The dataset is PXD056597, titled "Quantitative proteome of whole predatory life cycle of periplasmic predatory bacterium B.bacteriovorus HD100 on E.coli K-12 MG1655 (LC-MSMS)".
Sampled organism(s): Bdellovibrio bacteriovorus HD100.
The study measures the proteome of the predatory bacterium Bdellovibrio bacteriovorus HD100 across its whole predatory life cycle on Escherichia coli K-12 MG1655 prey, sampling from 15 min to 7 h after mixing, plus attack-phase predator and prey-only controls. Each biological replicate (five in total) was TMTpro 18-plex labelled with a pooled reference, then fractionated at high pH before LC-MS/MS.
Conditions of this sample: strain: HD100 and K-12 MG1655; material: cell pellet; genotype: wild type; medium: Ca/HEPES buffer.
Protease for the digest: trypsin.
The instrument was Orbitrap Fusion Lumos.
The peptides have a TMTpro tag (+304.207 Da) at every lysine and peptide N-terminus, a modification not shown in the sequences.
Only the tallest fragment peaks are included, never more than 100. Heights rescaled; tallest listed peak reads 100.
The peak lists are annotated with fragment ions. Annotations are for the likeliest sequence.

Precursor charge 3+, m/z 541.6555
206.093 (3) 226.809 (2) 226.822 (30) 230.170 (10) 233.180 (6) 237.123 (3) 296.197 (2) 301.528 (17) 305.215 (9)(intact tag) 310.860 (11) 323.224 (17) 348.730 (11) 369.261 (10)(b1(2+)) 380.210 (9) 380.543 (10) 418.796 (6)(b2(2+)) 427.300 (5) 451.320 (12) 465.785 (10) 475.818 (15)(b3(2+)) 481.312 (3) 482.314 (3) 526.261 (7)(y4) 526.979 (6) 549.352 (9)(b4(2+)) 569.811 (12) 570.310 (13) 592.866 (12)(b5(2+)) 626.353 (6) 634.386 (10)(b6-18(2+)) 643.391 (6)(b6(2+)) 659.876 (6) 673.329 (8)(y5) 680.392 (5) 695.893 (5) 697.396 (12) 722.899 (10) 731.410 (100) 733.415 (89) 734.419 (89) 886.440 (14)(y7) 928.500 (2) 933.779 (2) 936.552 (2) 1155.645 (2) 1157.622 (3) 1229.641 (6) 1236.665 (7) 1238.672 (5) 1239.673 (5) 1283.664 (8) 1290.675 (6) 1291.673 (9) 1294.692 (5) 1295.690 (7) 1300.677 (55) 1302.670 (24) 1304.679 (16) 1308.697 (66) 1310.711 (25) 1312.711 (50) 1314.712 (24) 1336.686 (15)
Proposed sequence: KVNFSTYR
Estimated probability: 0.90
PTMs: only the fixed ones
Chemical formula: C62[13C]14H121N15[15N]4O19
Calculated monoisotopic mass: 1621.9437 Da
Mass error: +0.6 ppm
Intensity explained: 11%
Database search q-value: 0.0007
From protein: Glutathione peroxidase (bsaA, Q6MLR0)
Protein positions: 71-78
Species: Bdellovibrio bacteriovorus
Observed mass: 1621.945 Da
Residues the ladder does not order: Y7-R8